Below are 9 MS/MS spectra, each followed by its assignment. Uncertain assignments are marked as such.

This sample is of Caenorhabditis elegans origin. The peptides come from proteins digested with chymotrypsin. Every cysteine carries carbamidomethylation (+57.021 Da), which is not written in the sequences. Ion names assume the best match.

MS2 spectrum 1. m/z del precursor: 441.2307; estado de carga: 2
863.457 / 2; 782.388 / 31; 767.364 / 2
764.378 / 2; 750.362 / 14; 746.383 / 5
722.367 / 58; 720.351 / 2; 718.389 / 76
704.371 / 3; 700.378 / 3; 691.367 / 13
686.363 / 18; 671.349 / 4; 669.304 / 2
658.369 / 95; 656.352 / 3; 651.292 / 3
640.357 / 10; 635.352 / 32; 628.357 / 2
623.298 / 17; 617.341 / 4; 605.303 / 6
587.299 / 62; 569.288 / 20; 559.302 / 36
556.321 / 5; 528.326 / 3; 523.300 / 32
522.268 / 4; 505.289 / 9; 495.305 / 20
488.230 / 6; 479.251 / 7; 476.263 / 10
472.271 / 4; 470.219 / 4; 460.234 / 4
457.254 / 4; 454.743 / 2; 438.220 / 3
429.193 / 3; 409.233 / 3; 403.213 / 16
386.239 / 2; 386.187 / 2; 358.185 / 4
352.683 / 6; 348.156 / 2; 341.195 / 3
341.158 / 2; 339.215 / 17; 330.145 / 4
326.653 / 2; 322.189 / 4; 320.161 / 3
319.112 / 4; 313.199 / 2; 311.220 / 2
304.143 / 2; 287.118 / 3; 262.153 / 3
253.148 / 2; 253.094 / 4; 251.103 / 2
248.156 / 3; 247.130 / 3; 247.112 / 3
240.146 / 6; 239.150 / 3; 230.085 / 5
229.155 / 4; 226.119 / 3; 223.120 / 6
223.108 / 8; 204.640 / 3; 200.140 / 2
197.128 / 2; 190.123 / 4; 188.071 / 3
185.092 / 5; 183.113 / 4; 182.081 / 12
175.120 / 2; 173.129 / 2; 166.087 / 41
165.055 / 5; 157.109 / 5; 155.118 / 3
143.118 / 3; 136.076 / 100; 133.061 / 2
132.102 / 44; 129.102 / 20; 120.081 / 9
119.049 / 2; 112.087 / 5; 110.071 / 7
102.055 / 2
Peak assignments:
ion	m/z
y1	132.102
y4	479.251
y5	635.352
y6	782.388
b2	247.112
b3	403.213
b5	587.299
b6	750.362
y5-H2O	617.341
y6-CH4SO	718.389
y6-H2O	764.378
b2-CH4SO	183.113
b3-CH4SO	339.215
b3-NH3	386.187
b5-CH4SO	523.300
b5-H2O	569.288
b6-CH4SO	686.363
a5	559.302
a6	722.367
parent-CH4SO++	409.233
int PSY-H2O	330.145
int RPS	341.195
int PSY	348.156
int M[Oxidation]RPS	488.230
imm(R-NH3)	112.087
imm(Y)	136.076
Potential peptides:
  VM[Oxidation]RPSYL, high
Intensity explained: 56%
Cleavages seen: 5 of 6
Source protein: RRM domain-containing protein (nifk-1, Q22135)
Protein's organism: Caenorhabditis elegans

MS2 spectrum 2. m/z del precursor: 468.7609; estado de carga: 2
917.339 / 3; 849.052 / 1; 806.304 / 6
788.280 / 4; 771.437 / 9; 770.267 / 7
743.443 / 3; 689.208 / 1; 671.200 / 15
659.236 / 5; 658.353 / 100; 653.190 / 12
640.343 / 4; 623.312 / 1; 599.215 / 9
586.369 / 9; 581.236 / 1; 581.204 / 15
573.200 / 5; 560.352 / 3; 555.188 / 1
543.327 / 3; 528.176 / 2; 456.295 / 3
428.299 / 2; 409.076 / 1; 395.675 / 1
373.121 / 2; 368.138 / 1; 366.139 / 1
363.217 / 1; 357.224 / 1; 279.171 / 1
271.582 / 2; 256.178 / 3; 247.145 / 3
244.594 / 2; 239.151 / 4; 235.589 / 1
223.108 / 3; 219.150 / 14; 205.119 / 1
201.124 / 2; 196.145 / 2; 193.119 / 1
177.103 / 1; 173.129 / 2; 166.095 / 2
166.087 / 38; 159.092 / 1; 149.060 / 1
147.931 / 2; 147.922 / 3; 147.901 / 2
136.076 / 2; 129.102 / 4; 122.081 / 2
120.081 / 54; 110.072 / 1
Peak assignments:
ion	m/z
y1	166.087
y2	279.171
b2	256.178
b3	357.224
b4	456.295
b5	543.327
b6	658.353
b7	771.437
b2-NH3	239.151
b6-H2O	640.343
a4	428.299
a7	743.443
int TV-CO	173.129
int TV	201.124
imm(F)	120.081
Potential peptides:
  VRTVSDLF, high
Intensity explained: 59%
Cleavages seen: 6 of 7
Source protein: Mitochondrial proton/calcium exchanger protein (letm-1, Q9XVM0)
Protein's organism: Caenorhabditis elegans

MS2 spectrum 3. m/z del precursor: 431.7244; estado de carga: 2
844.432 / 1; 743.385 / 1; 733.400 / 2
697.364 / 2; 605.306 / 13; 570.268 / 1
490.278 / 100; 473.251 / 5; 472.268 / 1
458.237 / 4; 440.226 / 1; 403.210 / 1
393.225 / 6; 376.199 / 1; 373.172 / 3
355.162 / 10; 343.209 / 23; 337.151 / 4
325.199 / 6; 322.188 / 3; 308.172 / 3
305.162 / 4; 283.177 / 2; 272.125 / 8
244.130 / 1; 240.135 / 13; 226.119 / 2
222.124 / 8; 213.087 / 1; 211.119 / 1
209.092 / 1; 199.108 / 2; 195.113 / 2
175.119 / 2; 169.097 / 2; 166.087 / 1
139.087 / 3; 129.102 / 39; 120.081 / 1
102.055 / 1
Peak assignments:
ion	m/z
y1	166.087
y2	322.188
y3	393.225
y4	490.278
y5	605.306
y6	733.400
b3	373.172
b6	697.364
y2-NH3	305.162
y3-NH3	376.199
y4-H2O	472.268
y4-NH3	473.251
b2-H2O	240.135
b3-H2O	355.162
a1	102.055
int PA	169.097
int DP	213.087
int KD	244.130
int PAR	325.199
int DPAR	440.226
imm(F)	120.081
Potential peptides:
  EKDPARF, very high
Intensity explained: 62%
Cleavages seen: 6 of 6
Source protein: Glucose-6-phosphate isomerase (gpi-1, Q7K707)
Protein's organism: Caenorhabditis elegans

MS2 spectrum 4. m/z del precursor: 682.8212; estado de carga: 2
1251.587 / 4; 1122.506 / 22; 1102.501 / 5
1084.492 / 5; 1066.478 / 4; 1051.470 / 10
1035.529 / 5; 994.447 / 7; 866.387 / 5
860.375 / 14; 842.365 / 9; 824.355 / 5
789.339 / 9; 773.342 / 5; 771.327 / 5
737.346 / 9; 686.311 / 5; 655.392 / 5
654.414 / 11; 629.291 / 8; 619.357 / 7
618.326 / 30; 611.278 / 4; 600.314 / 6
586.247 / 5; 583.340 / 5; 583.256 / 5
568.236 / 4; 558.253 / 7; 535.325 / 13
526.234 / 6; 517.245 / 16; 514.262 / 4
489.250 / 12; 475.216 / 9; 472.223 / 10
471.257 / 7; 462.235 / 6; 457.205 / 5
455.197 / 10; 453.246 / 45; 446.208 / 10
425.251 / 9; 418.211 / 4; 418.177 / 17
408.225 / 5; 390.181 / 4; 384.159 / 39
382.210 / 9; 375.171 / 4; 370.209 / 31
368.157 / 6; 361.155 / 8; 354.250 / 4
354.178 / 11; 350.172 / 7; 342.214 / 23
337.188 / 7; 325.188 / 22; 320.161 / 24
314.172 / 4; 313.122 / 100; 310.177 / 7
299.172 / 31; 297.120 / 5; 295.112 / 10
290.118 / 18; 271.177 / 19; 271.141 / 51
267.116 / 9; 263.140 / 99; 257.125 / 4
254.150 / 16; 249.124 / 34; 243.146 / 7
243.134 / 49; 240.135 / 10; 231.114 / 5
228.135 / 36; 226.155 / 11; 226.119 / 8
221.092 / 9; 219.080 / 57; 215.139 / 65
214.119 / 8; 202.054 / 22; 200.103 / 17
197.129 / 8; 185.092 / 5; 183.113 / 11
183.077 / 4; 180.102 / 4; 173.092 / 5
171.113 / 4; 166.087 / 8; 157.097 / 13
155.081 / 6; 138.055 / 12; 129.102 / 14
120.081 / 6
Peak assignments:
ion	m/z
y1	166.087
y2	263.140
y3	350.172
y7	737.346
y8	866.387
y10	994.447
y11	1051.470
y11++	526.234
y12	1122.506
b2	243.134
b3	314.172
b12	1102.501
b12-H2O	1084.492
a2	215.139
int AGGA	257.125
imm(F)	120.081
Potential peptides:
  LEAGGAEKDGSSPF, very high
Intensity explained: 22%
Cleavages seen: 8 of 13
Source protein: Trans-sialidase (unc-44, Q17489)
Protein's organism: Caenorhabditis elegans

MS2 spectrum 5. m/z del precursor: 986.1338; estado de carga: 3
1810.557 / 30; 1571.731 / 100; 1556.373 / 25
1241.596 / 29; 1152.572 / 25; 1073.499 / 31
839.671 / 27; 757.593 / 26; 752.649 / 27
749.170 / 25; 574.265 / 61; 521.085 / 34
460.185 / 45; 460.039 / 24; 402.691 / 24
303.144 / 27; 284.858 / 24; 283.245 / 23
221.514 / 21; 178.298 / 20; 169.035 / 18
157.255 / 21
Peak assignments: nothing assigned
Potential peptides: none found

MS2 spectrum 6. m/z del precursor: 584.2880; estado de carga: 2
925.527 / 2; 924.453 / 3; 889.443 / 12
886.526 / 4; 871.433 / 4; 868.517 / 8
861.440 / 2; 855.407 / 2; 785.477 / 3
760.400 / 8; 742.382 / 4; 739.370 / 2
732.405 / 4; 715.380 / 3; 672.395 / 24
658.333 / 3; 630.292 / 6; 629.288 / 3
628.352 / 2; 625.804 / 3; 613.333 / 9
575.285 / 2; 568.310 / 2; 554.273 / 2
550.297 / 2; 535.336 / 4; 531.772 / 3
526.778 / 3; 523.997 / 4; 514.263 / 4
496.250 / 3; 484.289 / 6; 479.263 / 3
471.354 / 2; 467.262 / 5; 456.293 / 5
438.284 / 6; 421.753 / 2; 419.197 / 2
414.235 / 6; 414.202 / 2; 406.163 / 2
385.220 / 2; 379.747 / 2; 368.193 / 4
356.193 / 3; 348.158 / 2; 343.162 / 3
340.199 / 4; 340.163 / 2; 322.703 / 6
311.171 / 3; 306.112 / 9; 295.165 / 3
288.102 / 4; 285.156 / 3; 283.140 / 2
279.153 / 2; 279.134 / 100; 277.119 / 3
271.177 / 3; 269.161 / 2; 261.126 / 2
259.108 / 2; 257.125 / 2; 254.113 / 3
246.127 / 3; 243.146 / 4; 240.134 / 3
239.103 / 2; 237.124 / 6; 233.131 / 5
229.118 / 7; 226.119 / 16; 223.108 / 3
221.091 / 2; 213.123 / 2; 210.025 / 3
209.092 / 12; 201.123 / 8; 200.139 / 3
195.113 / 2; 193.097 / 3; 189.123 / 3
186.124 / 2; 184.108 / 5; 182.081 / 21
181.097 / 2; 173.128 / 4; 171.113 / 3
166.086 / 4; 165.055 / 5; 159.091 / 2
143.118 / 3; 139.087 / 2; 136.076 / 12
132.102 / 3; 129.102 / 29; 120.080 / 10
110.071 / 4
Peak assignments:
ion	m/z
y1	182.081
y2	279.134
b2	200.139
b3	271.177
b4	385.220
b5	484.289
b6	613.333
b7	760.400
b8	889.443
b4-NH3	368.193
b5-NH3	467.262
b7-H2O	742.382
b8-H2O	871.433
a5	456.293
a7	732.405
parent-H2O++	575.285
int AAN	257.125
int ANV	285.156
int NVE	343.162
int AANV	356.193
int EFE	406.163
int ANVE	414.202
imm(F)	120.080
imm(Y)	136.076
Potential peptides:
  KAANVEFEPY, very high
Intensity explained: 41%
Cleavages seen: 8 of 9
Source protein: Large ribosomal subunit protein P1 (rplp-1, P91913)
Protein's organism: Caenorhabditis elegans

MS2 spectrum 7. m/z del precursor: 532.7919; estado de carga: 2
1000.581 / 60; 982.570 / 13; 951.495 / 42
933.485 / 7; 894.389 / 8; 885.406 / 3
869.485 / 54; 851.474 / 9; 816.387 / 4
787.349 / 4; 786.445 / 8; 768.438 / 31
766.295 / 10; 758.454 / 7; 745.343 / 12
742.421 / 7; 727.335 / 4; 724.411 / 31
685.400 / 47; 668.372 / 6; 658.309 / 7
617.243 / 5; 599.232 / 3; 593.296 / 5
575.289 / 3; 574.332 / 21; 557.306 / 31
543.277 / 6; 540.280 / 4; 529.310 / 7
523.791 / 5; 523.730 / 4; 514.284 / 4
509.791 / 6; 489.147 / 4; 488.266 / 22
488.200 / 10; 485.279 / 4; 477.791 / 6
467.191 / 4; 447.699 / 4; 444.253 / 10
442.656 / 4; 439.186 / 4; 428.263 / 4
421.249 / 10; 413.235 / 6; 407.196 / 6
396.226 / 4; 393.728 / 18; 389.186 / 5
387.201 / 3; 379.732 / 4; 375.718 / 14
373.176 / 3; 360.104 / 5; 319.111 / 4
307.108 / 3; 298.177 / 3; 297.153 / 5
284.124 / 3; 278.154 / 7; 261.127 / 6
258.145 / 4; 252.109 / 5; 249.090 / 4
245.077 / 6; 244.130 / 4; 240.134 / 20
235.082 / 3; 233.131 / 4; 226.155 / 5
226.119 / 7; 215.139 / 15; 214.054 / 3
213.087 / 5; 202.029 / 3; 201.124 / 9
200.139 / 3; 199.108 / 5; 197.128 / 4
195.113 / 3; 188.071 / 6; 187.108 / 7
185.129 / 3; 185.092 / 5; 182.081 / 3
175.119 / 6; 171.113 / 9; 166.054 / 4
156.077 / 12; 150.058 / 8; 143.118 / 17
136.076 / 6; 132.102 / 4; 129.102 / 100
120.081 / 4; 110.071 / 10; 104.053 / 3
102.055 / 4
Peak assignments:
ion	m/z
y1	132.102
b4	428.263
b5	557.306
b6	685.400
b7	786.445
b7++	393.728
b8	933.485
y2-CH4SO	215.139
y2-H2O	261.127
b5-NH3	540.280
b6-NH3	668.372
b7-H2O	768.438
b8-CH4SO	869.485
a5	529.310
a7	758.454
parent-H2O++	523.791
imm(E)	102.055
imm(M)	104.053
Potential peptides:
  RVATEKTM[Oxidation]L, high
Intensity explained: 27%
Cleavages seen: 5 of 8
Source protein: 3-hydroxyisobutyryl-CoA hydrolase, mitochondrial (hach-1, Q19278)
Protein's organism: Caenorhabditis elegans

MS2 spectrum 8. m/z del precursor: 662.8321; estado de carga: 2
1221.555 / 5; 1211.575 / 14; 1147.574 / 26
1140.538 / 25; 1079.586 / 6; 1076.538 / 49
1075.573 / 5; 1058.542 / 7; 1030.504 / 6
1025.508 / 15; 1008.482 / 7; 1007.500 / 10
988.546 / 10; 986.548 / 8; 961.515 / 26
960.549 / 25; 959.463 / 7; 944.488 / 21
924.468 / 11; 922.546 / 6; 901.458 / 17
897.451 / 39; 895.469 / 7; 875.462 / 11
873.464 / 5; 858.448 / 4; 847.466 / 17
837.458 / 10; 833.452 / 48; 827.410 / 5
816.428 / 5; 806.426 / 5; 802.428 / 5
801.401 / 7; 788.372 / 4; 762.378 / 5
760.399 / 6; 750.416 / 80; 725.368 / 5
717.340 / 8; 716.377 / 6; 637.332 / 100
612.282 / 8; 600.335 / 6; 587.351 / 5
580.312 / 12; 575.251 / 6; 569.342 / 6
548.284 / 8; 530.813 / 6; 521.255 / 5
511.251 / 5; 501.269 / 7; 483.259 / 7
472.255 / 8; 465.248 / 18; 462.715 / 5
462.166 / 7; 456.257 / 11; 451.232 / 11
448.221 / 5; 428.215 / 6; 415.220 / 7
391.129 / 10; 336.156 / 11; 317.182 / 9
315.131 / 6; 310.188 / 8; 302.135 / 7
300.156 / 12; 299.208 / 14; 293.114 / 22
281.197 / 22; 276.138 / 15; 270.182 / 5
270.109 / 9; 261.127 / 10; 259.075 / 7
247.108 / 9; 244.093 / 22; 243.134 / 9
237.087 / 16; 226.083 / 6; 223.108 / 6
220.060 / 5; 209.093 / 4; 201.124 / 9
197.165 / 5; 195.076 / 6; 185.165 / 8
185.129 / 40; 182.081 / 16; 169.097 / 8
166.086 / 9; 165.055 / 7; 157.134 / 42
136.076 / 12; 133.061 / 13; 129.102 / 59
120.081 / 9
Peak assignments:
ion	m/z
y1	182.081
y4	580.312
y5	637.332
y6	750.416
y7	897.451
y8	1025.508
y9	1140.538
y10	1211.575
b2	185.129
b3	300.156
b4	428.215
b5	575.251
b8	901.458
b8++	451.232
y2-H2O	293.114
y7-CH4SO	833.452
y8-CH4SO	961.515
y8-H2O	1007.500
y8-NH3	1008.482
y9-CH4SO	1076.538
y10-CH4SO	1147.574
b5-CH4SO	511.251
b8-CH4SO	837.458
b10-CH4SO	1079.586
a2	157.134
a8	873.464
int ADQ	315.131
int DQM[Oxidation]	391.129
int GRIE	456.257
int ADQM[Oxidation]	462.166
imm(Y)	136.076
Potential peptides:
  LADQM[Oxidation]IGRIEY, high
Intensity explained: 52%
Cleavages seen: 9 of 10

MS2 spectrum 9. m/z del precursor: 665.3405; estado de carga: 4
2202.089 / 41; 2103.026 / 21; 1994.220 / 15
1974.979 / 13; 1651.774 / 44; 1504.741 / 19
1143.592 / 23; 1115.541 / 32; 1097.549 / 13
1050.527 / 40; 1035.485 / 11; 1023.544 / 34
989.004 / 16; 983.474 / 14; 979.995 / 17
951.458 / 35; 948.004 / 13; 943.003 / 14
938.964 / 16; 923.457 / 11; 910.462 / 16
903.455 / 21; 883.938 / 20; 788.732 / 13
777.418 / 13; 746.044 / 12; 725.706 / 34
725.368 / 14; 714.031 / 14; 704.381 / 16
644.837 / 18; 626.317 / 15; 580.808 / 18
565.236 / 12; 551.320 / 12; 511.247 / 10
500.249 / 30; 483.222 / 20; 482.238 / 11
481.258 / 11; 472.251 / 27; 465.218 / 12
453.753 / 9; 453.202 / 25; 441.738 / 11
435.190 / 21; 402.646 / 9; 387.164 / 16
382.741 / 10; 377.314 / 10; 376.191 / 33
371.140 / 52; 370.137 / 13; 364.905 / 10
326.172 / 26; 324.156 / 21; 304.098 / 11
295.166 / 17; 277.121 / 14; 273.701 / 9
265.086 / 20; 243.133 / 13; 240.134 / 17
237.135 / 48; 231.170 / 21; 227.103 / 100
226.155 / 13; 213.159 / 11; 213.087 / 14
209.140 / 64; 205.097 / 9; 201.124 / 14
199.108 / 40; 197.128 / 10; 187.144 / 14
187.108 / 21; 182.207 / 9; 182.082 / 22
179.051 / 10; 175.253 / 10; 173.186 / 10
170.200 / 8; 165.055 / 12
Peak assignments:
ion	m/z
y2	231.170
b2	237.135
b8	910.462
b9	1023.544
b10++	580.808
b11++	644.837
b13	1504.741
b14	1651.774
b16++	938.964
b16+++	626.317
b19	2202.089
y2-H2O	213.159
b10-NH3	1143.592
b17-NH3++	979.995
a2	209.140
int PEP	324.156
int VPE	326.172
int PEPE	453.202
int PKVPE	551.320
Potential peptides:
  HVEEKSSIIHQSEM[Oxidation]PKVPEPEVL, high
Intensity explained: 30%
Cleavages seen: 10 of 22
Source protein: Palmitoyl-CoA hydrolase (C17C3.1, Q9BIA9)
Protein's organism: Caenorhabditis elegans